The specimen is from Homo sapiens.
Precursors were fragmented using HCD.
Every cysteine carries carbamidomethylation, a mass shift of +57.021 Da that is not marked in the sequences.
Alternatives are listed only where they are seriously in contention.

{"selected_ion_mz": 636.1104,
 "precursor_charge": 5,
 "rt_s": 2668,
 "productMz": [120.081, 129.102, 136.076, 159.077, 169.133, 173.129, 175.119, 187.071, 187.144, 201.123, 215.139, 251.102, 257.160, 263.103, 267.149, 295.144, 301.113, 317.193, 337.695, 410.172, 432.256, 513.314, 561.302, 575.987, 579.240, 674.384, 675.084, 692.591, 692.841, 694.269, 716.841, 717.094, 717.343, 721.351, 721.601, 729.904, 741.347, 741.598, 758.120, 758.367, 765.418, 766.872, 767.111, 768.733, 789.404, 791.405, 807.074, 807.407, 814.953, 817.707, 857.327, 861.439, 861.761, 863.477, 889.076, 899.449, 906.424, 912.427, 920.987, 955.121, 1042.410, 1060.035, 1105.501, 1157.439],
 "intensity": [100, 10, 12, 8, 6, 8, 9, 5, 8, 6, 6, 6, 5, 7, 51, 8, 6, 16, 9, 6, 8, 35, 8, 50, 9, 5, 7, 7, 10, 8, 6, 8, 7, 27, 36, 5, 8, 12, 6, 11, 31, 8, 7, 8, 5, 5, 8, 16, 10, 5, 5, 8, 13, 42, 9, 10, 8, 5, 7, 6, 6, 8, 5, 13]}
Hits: {"FFDANYDGKDYNPLLARQGQDVAPPPNPG": "90%"}
Modified residues: none; Formula: C143H206N38O45; Calculated mass: 3175.4999 Da; Precursor mass error: +4.9 ppm; Share of listed intensity explained: 30%; Backbone bonds with an ion: 8 of 28; Protein match: Microtubule-associated protein RP/EB family member 3 (MAPRE3, Q9UPY8); Residues: 114-142; Taxon: Homo sapiens; Measured neutral mass: 3175.516 Da; Order taken from the database: G8-K9, D10-Y11, N12-G29
Marked peaks:
920.99 y18 2+
1060.04 y20 2+
768.73 y22 3+
807.07 y23 3+
861.44 y24 3+
899.45 y25 3+
295.14 b2
410.17 b3
267.15 a2
301.11 int(DAN)
120.08 F immonium
136.08 Y immonium
807.41 y23 3+ M+1